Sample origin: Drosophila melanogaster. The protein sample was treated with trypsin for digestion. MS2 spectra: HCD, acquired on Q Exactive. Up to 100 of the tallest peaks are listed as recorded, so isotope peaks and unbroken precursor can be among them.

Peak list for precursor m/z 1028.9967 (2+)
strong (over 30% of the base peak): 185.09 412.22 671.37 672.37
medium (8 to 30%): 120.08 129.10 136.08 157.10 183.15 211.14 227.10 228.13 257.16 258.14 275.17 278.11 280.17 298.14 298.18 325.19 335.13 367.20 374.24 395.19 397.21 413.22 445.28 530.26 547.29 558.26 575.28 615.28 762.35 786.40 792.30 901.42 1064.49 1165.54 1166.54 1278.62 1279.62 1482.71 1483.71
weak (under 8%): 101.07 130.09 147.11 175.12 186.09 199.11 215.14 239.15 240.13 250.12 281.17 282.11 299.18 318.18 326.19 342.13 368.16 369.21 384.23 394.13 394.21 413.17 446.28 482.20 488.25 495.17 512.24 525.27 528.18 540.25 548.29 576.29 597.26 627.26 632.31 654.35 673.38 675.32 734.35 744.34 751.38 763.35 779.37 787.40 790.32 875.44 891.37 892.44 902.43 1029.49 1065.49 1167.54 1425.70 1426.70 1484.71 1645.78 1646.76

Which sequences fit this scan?
SPLNYGFITYDDPEAVQK
Match confidence: 99%
Alternative assignments: none

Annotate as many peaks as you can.
147.11 y1+ +K; 275.17 y2+ +Q; 374.24 y3+ +V; 445.28 y4+ +A; 671.37 y6+ +PE; 786.40 y7+ +D; 901.42 y8+ +D; 1064.49 y9+ +Y; 1165.54 y10+ +T; 1278.62 y11+ +I; 1425.70 y12+ +F; 1482.71 y13+ +G; 1645.78 y14+ +Y; 185.09 b2+ +SP; 298.18 b3+ +L; 412.22 b4+ +N; 575.28 b5+ +Y; 632.31 b6+ +G; 779.37 b7+ +F; 129.10 y1-H2O+; 130.09 y1-NH3+; 257.16 y2-H2O+; 258.14 y2-NH3+; 654.35 y6-NH3+; 280.17 b3-H2O+; 394.21 b4-H2O+; 395.19 b4-NH3+; 558.26 b5-NH3+; 615.28 b6-NH3+; 762.35 b7-NH3+; 157.10 a2+; 384.23 a4+; 547.29 a5+; 751.38 a7+; 183.15 int. PL-CO; 199.11 int. PE-CO; 211.14 int. PL; 215.14 int. IT; 227.10 int. PE; 228.13 int. LN; 250.12 int. NY-CO; 278.11 int. NY; 298.14 int. PEA; 318.18 int. GFI; 325.19 int. PLN; 335.13 int. NYG; 342.13 int. DPE; 368.16 int. YGF; 394.13 int. YDD; 397.21 int. PEAV; 413.17 int. DPEA; 482.20 int. NYGF; 488.25 int. PLNY; 495.17 int. TYDD; 525.27 int. FITY; 101.07 Q immonium; 120.08 F immonium; 136.08 Y immonium; 281.17 b3-H2O+ isotope; 413.22 b4+ isotope; 446.28 y4+ isotope; 548.29 a5+ isotope; 576.29 b5+ isotope; 672.37 y6+ isotope; 673.38 y6+ 2nd isotope; 763.35 b7-NH3+ isotope; 787.40 y7+ isotope; 902.43 y8+ isotope; 1065.49 y9+ isotope; 1166.54 y10+ isotope; 1167.54 y10+ 2nd isotope; 1279.62 y11+ isotope; 1426.70 y12+ isotope; 1483.71 y13+ isotope; 1484.71 y13+ 2nd isotope

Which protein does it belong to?
Rasputin (rin, Q9NH72), residues 538 to 555.

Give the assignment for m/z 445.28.
Identity of m/z 445.28: y4+ - the last 4 residues (AVQK), charge 1+.

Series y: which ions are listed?
y1, y2, y3, y4, y6, y7, y8, y9, y10, y11, y12, y13 and y14.

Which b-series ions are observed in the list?
b2, b3, b4, b5, b6 and b7.